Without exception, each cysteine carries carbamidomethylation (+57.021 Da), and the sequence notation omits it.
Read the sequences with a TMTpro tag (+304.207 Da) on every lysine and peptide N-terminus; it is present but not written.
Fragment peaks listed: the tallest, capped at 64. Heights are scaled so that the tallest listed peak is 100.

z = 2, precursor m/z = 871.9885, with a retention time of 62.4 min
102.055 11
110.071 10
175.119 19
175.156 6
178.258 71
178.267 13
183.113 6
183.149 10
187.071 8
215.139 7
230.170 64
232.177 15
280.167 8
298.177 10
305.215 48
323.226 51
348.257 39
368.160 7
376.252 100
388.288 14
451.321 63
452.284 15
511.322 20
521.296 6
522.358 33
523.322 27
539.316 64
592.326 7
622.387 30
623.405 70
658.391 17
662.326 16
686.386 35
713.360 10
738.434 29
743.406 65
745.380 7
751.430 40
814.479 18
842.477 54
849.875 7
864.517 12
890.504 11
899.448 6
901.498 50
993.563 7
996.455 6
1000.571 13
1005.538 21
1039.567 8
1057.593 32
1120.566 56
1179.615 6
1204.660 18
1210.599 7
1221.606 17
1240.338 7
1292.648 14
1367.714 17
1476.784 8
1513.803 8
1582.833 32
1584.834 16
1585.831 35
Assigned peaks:
305.215,tag ion
348.257,a1
368.160,int(YFG)
376.252,b1
451.321,y1
511.322,a2
522.358,y2
539.316,b2
623.405,y3
658.391,a3
686.386,b3
738.434,y4
743.406,b4
814.479,a5
842.477,b5
901.498,y5
1000.571,y6
1005.538,b6
1039.567,y7-H2O
1057.593,y7
1120.566,b7
1204.660,y8
1221.606,b8
1292.648,b9
1367.714,y9
Assignment: AYFGVYDTAK, probability 99%
Mods: only the fixed ones | Chemical formula: C70[13C]14H125N13[15N]4O22 | Monoisotopic mass: 1741.9536 Da | Explained intensity: 58% | Source protein: ADP/ATP translocase 1 (Slc25a4, P48962) | Protein positions: 190-199 | Organism: Mus musculus | Measured neutral mass: 1741.962 Da | Termini: one end was not made by the enzyme | Residues whose order the peaks leave open: none

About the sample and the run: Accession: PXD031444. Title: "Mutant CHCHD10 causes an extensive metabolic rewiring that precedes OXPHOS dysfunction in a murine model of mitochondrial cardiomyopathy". Biological source: Mus musculus. Experimental condition: material: heart. Digestion was done with trypsin. Instrument: Orbitrap Fusion Lumos; fragmentation: HCD.